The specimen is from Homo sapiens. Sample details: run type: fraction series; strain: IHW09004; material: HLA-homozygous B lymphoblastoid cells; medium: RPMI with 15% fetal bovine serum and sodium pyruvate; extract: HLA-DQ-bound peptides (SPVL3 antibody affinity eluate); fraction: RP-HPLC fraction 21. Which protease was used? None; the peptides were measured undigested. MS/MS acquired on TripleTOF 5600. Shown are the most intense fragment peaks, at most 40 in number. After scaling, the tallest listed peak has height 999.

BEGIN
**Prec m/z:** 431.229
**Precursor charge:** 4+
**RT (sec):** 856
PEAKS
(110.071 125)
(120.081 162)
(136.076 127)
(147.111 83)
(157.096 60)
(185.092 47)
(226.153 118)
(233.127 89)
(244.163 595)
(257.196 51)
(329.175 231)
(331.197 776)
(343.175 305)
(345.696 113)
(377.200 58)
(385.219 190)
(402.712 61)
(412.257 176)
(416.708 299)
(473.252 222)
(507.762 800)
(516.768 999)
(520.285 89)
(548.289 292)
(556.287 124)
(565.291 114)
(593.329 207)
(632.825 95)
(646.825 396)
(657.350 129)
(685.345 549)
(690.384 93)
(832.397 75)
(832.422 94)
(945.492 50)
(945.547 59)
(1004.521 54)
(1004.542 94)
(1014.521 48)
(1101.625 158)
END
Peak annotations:
- 147.11: y1
- 244.16: y2
- 331.20: y3
- 593.33: y5
- 690.38: y6
- 345.70: y6^2
- 385.22: b3
- 548.29: b4
- 685.35: b5
- 343.18: b5^2
- 832.42: b6
- 416.71: b6^2
- 945.49: b7
- 473.25: b7^2
- 516.77: b8^2
- 565.29: b9^2
- 377.20: b9^3
- 646.83: b10^2
- 226.15: y2-18
- 157.10: y3-18^2
- 412.26: y4-18
- 120.08: b2-17^2
- 1014.52: b8-18
- 507.76: b8-18^2
- 556.29: b9-18^2
- 520.29: a4
- 657.35: a5
- 185.09: int(SP)
- 110.07: immonium H
- 136.08: immonium Y
Possible peptides:
#1 RVEYHFLSPYVSPK, 0.99
Protein's organism: Homo sapiens | Observed mass: 1720.887 Da | Order not fixed by the main ion series: R1-E3